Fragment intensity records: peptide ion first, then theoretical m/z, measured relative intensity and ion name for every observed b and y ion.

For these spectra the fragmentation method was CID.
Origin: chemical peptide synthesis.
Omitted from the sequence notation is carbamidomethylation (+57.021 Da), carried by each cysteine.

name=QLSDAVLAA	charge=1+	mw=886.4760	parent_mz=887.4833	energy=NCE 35
m/e	rel. int.	ion
373.245	2	y4
444.209	3	b4
515.246	5	b5
559.309	2	y6
614.314	24	b6
646.341	3	y7
727.398	54	b7
759.425	4	y8
798.436	100	b8

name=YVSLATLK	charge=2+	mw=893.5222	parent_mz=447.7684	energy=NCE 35
m/e	rel. int.	ion
263.139	32	b2
350.171	2	b3
432.282	3	y4
545.366	2	y5
632.398	100	y6
731.466	2	y7

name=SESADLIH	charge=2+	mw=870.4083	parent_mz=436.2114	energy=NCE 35
m/e	rel. int.	ion
156.077	2	y1
217.082	48	b2
269.161	2	y2
304.114	5	b3
328.174	1	y6++
375.151	2	b4
382.245	2	y3
490.178	1	b5
497.272	8	y4
568.309	9	y5
655.341	100	y6

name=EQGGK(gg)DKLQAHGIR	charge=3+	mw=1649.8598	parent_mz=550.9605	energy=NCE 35
m/e	rel. int.	ion
175.119	6	y1
241.645	18	y4++
258.108	8	b2
277.164	7	y5++
288.203	3	y2
307.648	1	b5++
315.130	2	b3
341.193	11	y6++
345.224	34	y3
372.151	2	b4
397.735	22	y7++
429.209	3	b7++
461.783	96	y8++
482.283	46	y4
485.751	5	b8++
519.296	54	y9++
553.320	24	y5
585.299	3	b10++
614.289	4	b5
640.365	19	y10++
653.829	7	b11++
668.876	24	y11++
681.379	32	y6
682.339	11	b12++
697.387	100	y12++
729.316	11	b6
738.881	9	b13++
761.416	10	y13++
794.463	6	y7

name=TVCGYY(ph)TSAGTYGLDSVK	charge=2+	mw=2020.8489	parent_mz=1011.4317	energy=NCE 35
m/e	rel. int.	ion
333.213	2	y3
361.154	2	b3
418.175	1	b4
448.240	5	y4
561.324	2	y5
581.239	3	b5
599.801	2	y12++
618.346	18	y6
781.409	16	y7
802.848	1	y14++
824.268	9	b6
831.358	1	y15++
882.457	8	y8
911.374	100	y16++
925.316	5	b7
939.478	40	y9
960.908	2	y17++
1083.385	7	b9
1097.547	23	y11
1140.407	2	b10
1198.595	28	y12
1241.454	4	b11
1404.518	4	b12
1441.625	26	y13
1461.539	1	b13
1574.623	3	b14
1604.688	4	y14
1661.709	14	y15
1689.650	3	b15
1875.751	2	b17

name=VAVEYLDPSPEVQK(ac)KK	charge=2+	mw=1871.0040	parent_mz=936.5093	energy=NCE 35
m/e	rel. int.	ion
399.224	3	b4
445.313	2	y3
541.814	3	y9++
562.287	4	b5
573.372	2	y4
599.327	15	y10++
672.440	3	y5
675.371	5	b6
737.401	4	y12++
790.398	24	b7
801.922	4	y13++
851.457	4	y14++
863.457	1	b15++
887.451	2	b8
898.536	7	y7
974.483	2	b9
985.568	3	y8
1082.620	100	y9
1197.647	16	y10
1200.578	2	b11
1299.647	2	b12
1310.731	7	y11
1473.795	2	y12
1597.811	1	b14
1602.837	1	y13

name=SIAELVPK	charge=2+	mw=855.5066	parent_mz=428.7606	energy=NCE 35
m/e	rel. int.	ion
201.123	32	b2
244.166	13	y2
272.160	2	b3
328.703	3	y6++
343.234	5	y3
385.245	3	y7++
401.203	3	b4
456.318	2	y4
514.287	4	b5
585.361	7	y5
613.356	7	b6
656.398	100	y6

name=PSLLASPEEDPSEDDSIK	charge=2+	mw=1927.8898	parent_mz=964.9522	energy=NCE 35
m/e	rel. int.	ion
298.176	2	b3
347.229	2	y3
411.260	4	b4
462.256	4	y4
482.297	7	b5
569.329	14	b6
577.283	2	y5
680.791	3	y12++
706.325	1	y6
724.307	2	y13++
795.425	2	b8
816.368	2	y15++
872.910	5	y16++
890.410	60	y8
924.467	9	b9
1005.437	11	y9
1039.494	32	b10
1134.480	5	y10
1263.522	4	y11
1352.622	2	b13
1360.575	100	y12
1447.607	60	y13
1467.649	5	b14
1518.644	24	y14
1582.676	3	b15
1631.728	4	y15
1782.792	2	b17

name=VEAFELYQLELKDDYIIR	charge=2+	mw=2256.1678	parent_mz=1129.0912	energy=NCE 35
m/e	rel. int.	ion
401.287	6	y3
447.224	3	b4
564.350	97	y4
576.266	8	b5
582.817	1	y9++
639.359	4	y10++
679.377	65	y5
689.350	15	b6
703.388	4	y11++
732.393	2	b12++
784.920	13	y12++
789.906	2	b13++
794.404	88	y6
841.462	35	y13++
847.420	3	b14++
852.414	17	b7
905.983	13	y14++
922.499	81	y7
928.951	3	b15++
979.517	32	y15++
980.472	35	b8
985.493	3	b16++
1015.036	85	y16++
1035.583	100	y8
1042.035	4	b17++
1079.557	8	y17++
1093.556	25	b9
1164.626	91	y9
1222.599	20	b10
1277.710	82	y10
1335.683	10	b11
1405.769	62	y11
1463.778	3	b12
1568.832	76	y12
1578.805	27	b13
1681.916	20	y13
1693.832	41	b14
1810.958	9	y14
1856.895	4	b15
1958.027	2	y15
1969.979	2	b16

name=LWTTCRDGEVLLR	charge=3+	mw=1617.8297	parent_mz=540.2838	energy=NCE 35
m/e	rel. int.	ion
300.171	14	b2
401.218	5	b3
495.727	17	b8++
500.355	3	y4
502.266	2	b4
559.293	3	y9++
560.248	2	b9++
609.817	12	y10++
660.340	100	y11++
662.297	1	b5
686.420	2	y6
753.380	8	y12++

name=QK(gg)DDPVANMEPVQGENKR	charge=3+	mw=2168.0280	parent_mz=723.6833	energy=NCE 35
m/e	rel. int.	ion
302.164	2	y5++
366.193	2	y6++
415.728	1	y7++
417.257	3	y3
434.712	1	b7++
464.254	47	y8++
528.775	5	y9++
546.299	1	y4
557.253	2	b9++
594.296	11	y10++
601.258	3	b4
603.321	11	y5
621.775	4	b10++
651.317	21	y11++
670.301	3	b11++
686.836	27	y12++
731.379	7	y6
736.370	2	y13++
783.865	2	b13++
784.896	100	y14++
797.379	1	b6
830.448	3	y7
842.410	16	y15++
868.416	2	b7
899.923	28	y16++
927.501	35	y8
997.965	2	b17++
1020.992	1	y17++
1056.543	6	y9
1187.584	2	y10
1242.542	1	b10

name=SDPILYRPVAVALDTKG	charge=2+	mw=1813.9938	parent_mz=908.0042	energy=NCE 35
m/e	rel. int.	ion
305.182	4	y3
420.209	1	y4
533.293	1	y5
604.330	3	y6
641.861	2	b12++
701.906	2	y13++
703.398	1	y7
774.436	2	y8
806.975	100	y15++
845.452	3	b7
864.488	2	y16++
870.488	2	b16++
970.557	2	y10
1041.573	2	b9
1112.610	3	b10
1126.658	2	y11
1211.678	7	b11
1282.715	5	b12
1289.721	2	y12
1395.799	6	b13
1510.826	11	b14
1611.874	4	b15
1612.942	2	y15